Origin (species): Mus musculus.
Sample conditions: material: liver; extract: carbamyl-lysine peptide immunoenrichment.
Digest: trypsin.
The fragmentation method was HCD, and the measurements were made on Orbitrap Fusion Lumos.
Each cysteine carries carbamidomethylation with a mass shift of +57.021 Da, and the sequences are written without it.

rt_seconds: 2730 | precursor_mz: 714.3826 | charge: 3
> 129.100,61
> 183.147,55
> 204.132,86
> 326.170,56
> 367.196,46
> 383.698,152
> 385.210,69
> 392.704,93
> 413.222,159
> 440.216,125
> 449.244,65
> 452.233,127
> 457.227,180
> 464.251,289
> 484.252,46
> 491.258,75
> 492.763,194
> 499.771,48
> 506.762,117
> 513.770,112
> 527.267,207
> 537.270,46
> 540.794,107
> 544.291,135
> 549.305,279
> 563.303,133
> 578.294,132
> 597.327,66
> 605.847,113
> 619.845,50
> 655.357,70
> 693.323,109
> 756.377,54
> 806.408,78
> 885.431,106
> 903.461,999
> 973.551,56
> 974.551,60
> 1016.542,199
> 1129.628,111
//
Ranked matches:
- M[Oxidation]GLINKE[Dehydrated]EVLLPLDNPYGK (very low, 25%)
- M[Oxidation]GLINKEE[Dehydrated]VLLPLDNPYGK (very low, 10%)
These differ only in where the modification sits.
Labelled peaks (first sequence): 204.132 y2, 326.170 internal-PLD, 367.196 y3, 383.698 b7-H2O^2, 392.704 b7^2, 413.222 b4-H2O, 440.216 internal-PLDN, 452.233 y8^2, 457.227 b8^2, 464.251 y4, 499.771 y9-H2O^2, 506.762 b9^2, 527.267 b5-H2O, 537.270 internal-PLDNP, 563.303 b10^2, 578.294 y5, 605.847 y11-H2O^2, 619.845 b11^2, 655.357 b6-H2O, 693.323 y6, 806.408 y7, 903.461 y8, 1016.542 y9, 1129.628 y10